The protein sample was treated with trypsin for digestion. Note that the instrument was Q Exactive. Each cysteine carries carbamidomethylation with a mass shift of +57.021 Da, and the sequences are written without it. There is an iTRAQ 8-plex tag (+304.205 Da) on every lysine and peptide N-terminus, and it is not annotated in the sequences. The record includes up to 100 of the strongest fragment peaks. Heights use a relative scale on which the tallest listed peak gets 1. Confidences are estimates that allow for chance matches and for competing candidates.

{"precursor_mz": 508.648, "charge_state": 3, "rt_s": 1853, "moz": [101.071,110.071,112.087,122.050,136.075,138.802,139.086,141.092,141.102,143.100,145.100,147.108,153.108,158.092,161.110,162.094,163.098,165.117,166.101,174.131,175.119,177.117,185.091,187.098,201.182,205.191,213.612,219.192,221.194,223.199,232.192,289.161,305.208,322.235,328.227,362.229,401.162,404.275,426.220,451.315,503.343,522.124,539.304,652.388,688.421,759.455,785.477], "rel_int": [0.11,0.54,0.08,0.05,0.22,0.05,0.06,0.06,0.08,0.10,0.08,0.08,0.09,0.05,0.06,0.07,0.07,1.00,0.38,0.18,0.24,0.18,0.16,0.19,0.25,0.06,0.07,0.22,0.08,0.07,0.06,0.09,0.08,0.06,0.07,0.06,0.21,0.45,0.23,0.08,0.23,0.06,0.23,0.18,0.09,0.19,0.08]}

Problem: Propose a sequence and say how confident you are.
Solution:
- VVQGAILLHGGR 0.99

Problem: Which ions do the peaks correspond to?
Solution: 175.119 y1, 289.161 y3, 426.220 y4, 213.612 y4²⁺, 539.304 y5, 652.388 y6, 404.275 b1, 503.343 b2, 688.421 b4, 759.455 b5, 158.092 y1-NH3, 101.071 imm(Q), 110.071 imm(H), 112.087 imm(R-NH3), 305.208 cleaved tag

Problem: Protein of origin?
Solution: Long-chain-fatty-acid--CoA ligase (ACSL1b, A0A142G5I3), residues 328 to 339.

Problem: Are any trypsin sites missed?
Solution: Missed sites: 0.

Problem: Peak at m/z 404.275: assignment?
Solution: m/z 404.275 is due to b1, that is, the first residue (V), charge 1+.